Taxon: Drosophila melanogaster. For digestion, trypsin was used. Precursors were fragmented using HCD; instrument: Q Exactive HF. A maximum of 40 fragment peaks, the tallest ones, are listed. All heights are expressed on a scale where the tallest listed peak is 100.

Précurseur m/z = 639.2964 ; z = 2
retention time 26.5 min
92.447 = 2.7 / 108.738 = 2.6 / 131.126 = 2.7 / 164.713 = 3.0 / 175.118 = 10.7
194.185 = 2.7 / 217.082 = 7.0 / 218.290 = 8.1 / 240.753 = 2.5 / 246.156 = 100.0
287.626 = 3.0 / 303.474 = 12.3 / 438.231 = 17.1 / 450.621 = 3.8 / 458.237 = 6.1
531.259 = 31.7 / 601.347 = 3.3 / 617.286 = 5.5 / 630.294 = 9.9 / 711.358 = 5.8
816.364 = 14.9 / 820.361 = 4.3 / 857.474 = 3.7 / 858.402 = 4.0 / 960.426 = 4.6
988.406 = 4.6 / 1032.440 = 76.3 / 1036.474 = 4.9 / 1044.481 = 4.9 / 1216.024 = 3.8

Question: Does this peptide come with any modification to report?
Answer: No, there is none to report.

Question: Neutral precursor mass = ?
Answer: 1276.578 Da, from (m/z − 1.00728) × 2.

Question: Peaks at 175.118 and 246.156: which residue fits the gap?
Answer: It works out to 71.038, which fits alanine (A) (residue mass 71.037).

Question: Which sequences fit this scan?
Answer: TDADFNRPDAR [0.98]

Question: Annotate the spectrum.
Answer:
  175.12 y1
  217.08 b2
  246.16 y2
  438.23 y7²⁺
  458.24 y4
  531.26 y9²⁺
  630.29 parent-H2O²⁺
  711.36 y6-NH3
  820.36 b7
  1032.44 b9
  1044.48 y9-NH3

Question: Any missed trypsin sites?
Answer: Count: 0.

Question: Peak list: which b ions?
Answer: b2, b7 and b9.